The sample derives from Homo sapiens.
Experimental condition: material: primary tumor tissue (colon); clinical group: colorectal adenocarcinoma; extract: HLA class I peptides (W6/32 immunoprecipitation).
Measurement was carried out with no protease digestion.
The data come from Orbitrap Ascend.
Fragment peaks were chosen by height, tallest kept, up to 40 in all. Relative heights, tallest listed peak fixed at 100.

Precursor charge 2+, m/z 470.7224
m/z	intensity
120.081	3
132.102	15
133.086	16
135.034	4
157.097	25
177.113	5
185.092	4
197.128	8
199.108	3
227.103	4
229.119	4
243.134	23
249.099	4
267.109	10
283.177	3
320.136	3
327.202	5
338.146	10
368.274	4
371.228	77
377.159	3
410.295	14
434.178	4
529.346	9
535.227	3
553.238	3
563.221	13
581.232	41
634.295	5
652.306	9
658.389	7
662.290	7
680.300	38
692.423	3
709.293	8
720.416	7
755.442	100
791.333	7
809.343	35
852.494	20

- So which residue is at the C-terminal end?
  The residue is leucine or isoleucine (L/I).

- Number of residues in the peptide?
  The peptide has 9 residues.

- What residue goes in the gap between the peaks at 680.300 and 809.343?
  They sit 129.043 apart, and that matches glutamate (E) (residue mass 129.043).

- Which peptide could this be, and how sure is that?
  EHAGGEVEL, very strong, 99%

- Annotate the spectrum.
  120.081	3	?
132.102	15	y1
133.086	16	?
135.034	4	?
157.097	25	?
177.113	5	?
185.092	4	?
197.128	8	?
199.108	3	?
227.103	4	?
229.119	4	?
243.134	23	y2-H2O
249.099	4	b2-H2O
267.109	10	b2
283.177	3	?
320.136	3	b3-H2O
327.202	5	?
338.146	10	b3
368.274	4	?
371.228	77	?
377.159	3	b4-H2O
410.295	14	?
434.178	4	b5-H2O
529.346	9	?
535.227	3	?
553.238	3	a6
563.221	13	b6-H2O
581.232	41	b6
634.295	5	?
652.306	9	a7
658.389	7	?
662.290	7	b7-H2O
680.300	38	b7
692.423	3	?
709.293	8	?
720.416	7	?
755.442	100	?
791.333	7	b8-H2O
809.343	35	b8
852.494	20	?

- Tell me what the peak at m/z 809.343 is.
  The ion b8 accounts for m/z 809.343: the first 8 residues (EHAGGEVE), charge 1+.